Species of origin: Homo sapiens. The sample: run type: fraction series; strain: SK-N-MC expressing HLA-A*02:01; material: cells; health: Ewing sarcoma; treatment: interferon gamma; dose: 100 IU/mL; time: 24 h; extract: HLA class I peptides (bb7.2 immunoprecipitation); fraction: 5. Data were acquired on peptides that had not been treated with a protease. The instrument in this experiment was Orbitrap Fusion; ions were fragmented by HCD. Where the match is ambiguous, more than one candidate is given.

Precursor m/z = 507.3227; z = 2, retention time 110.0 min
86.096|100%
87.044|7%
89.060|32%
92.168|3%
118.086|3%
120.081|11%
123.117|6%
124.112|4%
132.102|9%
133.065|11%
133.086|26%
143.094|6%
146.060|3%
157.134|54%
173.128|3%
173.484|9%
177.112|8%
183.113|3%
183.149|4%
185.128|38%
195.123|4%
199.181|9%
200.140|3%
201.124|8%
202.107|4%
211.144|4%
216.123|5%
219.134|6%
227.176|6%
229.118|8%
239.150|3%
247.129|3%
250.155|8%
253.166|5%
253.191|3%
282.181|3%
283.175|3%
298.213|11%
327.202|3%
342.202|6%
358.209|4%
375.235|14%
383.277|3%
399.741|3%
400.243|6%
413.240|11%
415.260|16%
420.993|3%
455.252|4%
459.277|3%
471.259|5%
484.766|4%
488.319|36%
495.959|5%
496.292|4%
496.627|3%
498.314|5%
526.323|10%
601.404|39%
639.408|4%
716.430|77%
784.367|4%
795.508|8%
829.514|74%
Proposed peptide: ALLDIIRSL
Est. probability: 0.99
Next best: -
Chemical formula: C46H84N12O13
Mass error: +2.7 ppm
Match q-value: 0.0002
Protein's organism: Homo sapiens
What each peak is:
86.096|100% "Imm-L/I"
87.044|7% "none"
89.060|32% "none"
92.168|3% "none"
118.086|3% "none"
120.081|11% "none"
123.117|6% "none"
124.112|4% "none"
132.102|9% "y1"
133.065|11% "none"
133.086|26% "none"
143.094|6% "none"
146.060|3% "none"
157.134|54% "a2"
173.128|3% "none"
173.484|9% "none"
177.112|8% "none"
183.113|3% "none"
183.149|4% "none"
185.128|38% "b2"
195.123|4% "none"
199.181|9% "int(LL-28)"
200.140|3% "none"
201.124|8% "y2-18"
202.107|4% "none"
211.144|4% "none"
216.123|5% "none"
219.134|6% "y2"
227.176|6% "int(LL)"
229.118|8% "int(LD)"
239.150|3% "none"
247.129|3% "none"
250.155|8% "none"
253.166|5% "none"
253.191|3% "none"
282.181|3% "none"
283.175|3% "none"
298.213|11% "b3"
327.202|3% "none"
342.202|6% "int(LLD)"
358.209|4% "y3-17"
375.235|14% "y3"
383.277|3% "int(IIR)"
399.741|3% "none"
400.243|6% "none"
413.240|11% "b4"
415.260|16% "y7^2"
420.993|3% "none"
455.252|4% "none"
459.277|3% "none"
471.259|5% "none"
484.766|4% "none"
488.319|36% "y4"
495.959|5% "none"
496.292|4% "none"
496.627|3% "none"
498.314|5% "precursor-18^2"
526.323|10% "b5"
601.404|39% "y5"
639.408|4% "b6"
716.430|77% "y6"
784.367|4% "none"
795.508|8% "b7"
829.514|74% "y7"